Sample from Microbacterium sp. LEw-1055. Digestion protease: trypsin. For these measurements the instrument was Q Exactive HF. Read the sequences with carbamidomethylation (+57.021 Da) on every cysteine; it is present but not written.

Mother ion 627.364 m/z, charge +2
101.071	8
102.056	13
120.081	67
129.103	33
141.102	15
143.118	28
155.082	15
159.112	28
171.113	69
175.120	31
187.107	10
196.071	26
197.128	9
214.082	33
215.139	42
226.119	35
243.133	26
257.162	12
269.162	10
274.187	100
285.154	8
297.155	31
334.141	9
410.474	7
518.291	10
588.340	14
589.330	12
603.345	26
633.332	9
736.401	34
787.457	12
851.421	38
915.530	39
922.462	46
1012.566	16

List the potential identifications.
VAAPGAALTIDVR, probability 0.99

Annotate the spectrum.
274.187 = y2+ | 171.113 = b2+ | 915.530 = y9+ | 226.119 = internal-APG | 175.120 = y1+ | 297.155 = internal-AAPG | 143.118 = a2+ | 603.345 = y5+ | 1012.566 = y10+ | 257.162 = y2-NH3+ | 787.457 = y7+
Probable co-eluting peptide: GSSVADFAEITR [z=2] - 518.291 = y4+ | 589.330 = y5+ | 736.401 = y6+ | 851.421 = y7+ | 922.462 = y8+